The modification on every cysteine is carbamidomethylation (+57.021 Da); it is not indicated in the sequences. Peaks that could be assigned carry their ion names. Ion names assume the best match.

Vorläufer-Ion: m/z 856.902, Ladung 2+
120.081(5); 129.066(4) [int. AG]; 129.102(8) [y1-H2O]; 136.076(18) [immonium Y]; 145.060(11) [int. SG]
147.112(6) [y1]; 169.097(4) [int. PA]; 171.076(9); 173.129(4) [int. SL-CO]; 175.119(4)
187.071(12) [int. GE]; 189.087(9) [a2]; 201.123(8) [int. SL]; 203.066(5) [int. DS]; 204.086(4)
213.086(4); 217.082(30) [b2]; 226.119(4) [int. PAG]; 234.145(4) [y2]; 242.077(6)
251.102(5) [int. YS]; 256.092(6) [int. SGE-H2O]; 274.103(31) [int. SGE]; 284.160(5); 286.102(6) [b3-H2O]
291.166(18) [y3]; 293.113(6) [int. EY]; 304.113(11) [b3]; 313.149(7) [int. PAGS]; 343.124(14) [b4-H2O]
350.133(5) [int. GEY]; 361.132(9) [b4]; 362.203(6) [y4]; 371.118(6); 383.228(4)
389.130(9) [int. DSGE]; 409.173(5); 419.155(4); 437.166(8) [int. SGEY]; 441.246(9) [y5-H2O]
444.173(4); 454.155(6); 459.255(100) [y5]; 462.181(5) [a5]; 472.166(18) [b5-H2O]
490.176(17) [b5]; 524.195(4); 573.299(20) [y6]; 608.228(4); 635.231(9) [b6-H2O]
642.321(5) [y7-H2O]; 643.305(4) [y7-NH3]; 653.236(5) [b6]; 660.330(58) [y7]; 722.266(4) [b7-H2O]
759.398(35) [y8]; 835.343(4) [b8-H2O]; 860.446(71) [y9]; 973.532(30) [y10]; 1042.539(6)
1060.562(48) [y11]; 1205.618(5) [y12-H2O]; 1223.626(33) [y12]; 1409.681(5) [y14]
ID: TDSGEYSLTVSNPAGSK (very high)
Modifications: none
Molecular formula: C71H113N19O30
Matched intensity: 90%
Bond coverage: 15 of 16
Source protein: Titin isoform X1 (ttn.1, A0AC58GHJ4)
Organism: Danio rerio

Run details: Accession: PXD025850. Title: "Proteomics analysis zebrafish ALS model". Species of origin: Danio rerio. The sample: material: whole larvae; time: 6 days post fertilization. Protein cleavage by trypsin. Acquired on Q Exactive.